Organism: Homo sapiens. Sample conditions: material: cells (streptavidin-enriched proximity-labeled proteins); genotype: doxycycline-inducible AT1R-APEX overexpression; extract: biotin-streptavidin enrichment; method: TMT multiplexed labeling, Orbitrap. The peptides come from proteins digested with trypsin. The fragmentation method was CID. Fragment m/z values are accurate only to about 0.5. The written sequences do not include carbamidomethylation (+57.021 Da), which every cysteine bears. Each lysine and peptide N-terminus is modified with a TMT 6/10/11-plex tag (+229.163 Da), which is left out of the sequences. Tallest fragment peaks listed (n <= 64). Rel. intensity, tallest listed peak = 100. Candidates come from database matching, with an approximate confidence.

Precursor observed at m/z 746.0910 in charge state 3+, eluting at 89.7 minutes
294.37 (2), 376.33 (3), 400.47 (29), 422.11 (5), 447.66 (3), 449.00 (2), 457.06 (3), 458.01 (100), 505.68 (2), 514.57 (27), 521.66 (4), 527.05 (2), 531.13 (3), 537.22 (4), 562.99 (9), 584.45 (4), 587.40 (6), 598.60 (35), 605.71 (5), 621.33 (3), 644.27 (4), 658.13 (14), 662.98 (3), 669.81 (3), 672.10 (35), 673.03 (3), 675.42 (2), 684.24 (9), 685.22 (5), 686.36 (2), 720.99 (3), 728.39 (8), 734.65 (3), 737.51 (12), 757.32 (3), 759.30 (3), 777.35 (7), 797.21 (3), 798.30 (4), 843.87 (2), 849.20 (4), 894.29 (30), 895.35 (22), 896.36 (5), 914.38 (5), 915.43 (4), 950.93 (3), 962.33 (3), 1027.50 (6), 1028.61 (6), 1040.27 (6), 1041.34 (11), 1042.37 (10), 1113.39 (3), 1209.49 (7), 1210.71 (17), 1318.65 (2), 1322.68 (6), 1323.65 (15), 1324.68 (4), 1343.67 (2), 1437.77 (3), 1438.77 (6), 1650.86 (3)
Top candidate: KPDDLPAFPLFSAFGR, almost certain
Modifications: only the fixed ones; Elemental formula: C101[13C]8H164N22[15N]2O26; Calculated mass: 2235.2458 Da; Error: +2.4 ppm; Bonds covered: 10 of 15; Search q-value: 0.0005; Protein: Choline transporter-like protein 2 (SLC44A2, Q8IWA5); Measured neutral mass: 2235.251 Da
Fragment annotation:
* 400.47 = b(3)^2
* 447.66 = y(8)^2
* 458.01 = b(4)^2
* 514.57 = b(5)^2
* 537.22 = y(5)
* 562.99 = b(6)^2
* 587.40 = b(1)
* 598.60 = b(7)^2
* 672.10 = b(8)^2
* 684.24 = y(6)
* 685.22 = y(6) M+1
* 797.21 = y(7)
* 894.29 = y(8)
* 914.38 = b(4)
* 1027.50 = b(5)
* 1041.34 = y(9)
* 1209.49 = y(11)
* 1322.68 = y(12)
* 1437.77 = y(13)